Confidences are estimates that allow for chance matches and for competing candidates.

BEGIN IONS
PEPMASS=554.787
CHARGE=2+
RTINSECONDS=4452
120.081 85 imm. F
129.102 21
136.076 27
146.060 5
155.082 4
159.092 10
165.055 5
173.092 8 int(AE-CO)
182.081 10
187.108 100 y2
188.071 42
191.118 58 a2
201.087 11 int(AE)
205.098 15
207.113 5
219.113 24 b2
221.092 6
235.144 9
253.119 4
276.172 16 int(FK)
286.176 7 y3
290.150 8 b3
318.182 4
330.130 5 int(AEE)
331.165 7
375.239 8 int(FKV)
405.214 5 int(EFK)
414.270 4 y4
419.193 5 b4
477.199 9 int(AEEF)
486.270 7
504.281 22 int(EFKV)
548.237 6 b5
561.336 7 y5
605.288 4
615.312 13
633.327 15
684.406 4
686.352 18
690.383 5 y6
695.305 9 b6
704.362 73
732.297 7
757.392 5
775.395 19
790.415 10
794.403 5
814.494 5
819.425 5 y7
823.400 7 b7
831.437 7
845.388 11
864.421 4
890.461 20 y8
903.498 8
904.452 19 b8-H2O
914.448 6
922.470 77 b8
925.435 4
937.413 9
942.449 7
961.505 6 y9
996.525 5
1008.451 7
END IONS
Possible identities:
1. FAAEEFKVPA: 99%
Molecular formula: C53H77N11O15 | Theoretical neutral mass: 1107.5601 Da | Matched intensity: 56% | Cleavages seen: 8 of 9 | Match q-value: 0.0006 | Protein: Ubiquitin-fold modifier 1 (UFM1, P61960) | Position in protein: 35-44 | Taxon: Homo sapiens | Residues whose order the peaks leave open: P9-A10

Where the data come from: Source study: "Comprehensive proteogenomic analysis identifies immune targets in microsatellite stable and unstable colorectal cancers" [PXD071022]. Sample origin: Homo sapiens. Sample conditions: material: primary tumor tissue (colon); clinical group: colorectal adenocarcinoma; extract: HLA class I peptides (W6/32 immunoprecipitation). Protease digestion: not performed. The mass spectrometer used for acquisition was Orbitrap Ascend.